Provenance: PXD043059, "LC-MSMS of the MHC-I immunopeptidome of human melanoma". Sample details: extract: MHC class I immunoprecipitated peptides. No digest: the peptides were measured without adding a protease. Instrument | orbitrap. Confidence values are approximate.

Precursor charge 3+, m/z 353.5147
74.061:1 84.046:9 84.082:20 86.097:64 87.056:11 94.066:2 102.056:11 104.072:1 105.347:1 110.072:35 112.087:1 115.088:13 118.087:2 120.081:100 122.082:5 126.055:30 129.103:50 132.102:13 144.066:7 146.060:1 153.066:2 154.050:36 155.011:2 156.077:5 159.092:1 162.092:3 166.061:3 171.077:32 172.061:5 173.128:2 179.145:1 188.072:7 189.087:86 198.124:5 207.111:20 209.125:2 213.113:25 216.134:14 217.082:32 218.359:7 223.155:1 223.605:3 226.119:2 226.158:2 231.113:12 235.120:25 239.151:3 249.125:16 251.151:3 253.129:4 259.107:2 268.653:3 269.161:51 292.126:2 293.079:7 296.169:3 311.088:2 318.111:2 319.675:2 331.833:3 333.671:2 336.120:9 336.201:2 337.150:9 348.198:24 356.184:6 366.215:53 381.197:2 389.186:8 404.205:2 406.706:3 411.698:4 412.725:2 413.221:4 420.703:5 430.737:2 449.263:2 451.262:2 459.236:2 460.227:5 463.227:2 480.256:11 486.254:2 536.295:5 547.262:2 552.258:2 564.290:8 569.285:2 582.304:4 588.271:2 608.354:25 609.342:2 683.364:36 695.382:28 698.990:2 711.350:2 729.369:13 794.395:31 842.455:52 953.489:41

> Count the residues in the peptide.
A total of 9 residues.

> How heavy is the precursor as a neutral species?
With 1.00728 as the proton mass, (m/z − 1.00728) × 3 = 1057.522 Da.

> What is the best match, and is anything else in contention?
SEFSKNPHI (confidence 0.99)

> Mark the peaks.
132.102: y1, 269.161: y2, 366.215: y3, 480.256: y4, 608.354: y5, 695.382: y6, 348.198: y6^2, 842.455: y7, 486.254: y8^2, 217.082: b2, 251.151: y2-H2O, 463.227: y4-NH3, 296.169: y5-NH3^2, 412.725: y7-H2O^2, 413.221: y7-NH3^2, 953.489: y8-H2O, 189.087: a2, 198.124: internal SK-H2O, 216.134: internal SK, 235.120: internal PH, 84.046: Imm-E-H2O, 84.082: Imm-K-NH3, 86.097: Imm-L/I, 87.056: Imm-N, 102.056: Imm-E, 110.072: Imm-H, 120.081: Imm-F

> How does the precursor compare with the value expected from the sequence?
Error +2.8 ppm vs. calculated m/z 353.5137.

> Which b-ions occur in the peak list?
b2.

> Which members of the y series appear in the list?
y1, y2, y3, y4, y5, y6, y7 and y8.